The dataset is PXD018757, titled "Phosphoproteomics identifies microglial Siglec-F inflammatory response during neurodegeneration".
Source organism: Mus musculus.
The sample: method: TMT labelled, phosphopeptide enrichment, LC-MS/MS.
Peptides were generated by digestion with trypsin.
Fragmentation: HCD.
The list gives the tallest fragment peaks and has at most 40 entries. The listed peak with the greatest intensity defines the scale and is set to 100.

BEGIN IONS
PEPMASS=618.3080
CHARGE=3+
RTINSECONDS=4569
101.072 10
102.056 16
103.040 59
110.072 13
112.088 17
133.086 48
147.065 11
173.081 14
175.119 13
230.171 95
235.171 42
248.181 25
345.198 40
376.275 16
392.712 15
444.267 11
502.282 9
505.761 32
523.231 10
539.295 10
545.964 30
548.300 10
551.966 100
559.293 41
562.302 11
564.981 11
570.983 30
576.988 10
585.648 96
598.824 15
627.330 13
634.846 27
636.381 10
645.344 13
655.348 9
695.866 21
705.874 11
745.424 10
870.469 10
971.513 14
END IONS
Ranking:
#1 (tmt)-DVDS(ph)RPEIQRLDT, high
Theoretical neutral mass: 1851.8931 Da
Bonds covered: 5 of 12
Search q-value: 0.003
Order taken from the database: S4-R5, P6-E7, I8-T13
What each peak is:
m/z 585.648: p-H3PO4+++
m/z 230.171: tag ion
m/z 559.293: b3
m/z 345.198: b1
m/z 505.761: b7-H3PO4++
m/z 112.088: imm. R-NH3
m/z 102.056: y1-H2O
m/z 392.712: b5-H3PO4++
m/z 598.824: y10-H3PO4++
m/z 971.513: y8
m/z 562.302: b8-H3PO4++
m/z 705.874: y12-H3PO4++
m/z 444.267: b2
m/z 745.424: y6
m/z 101.072: imm. Q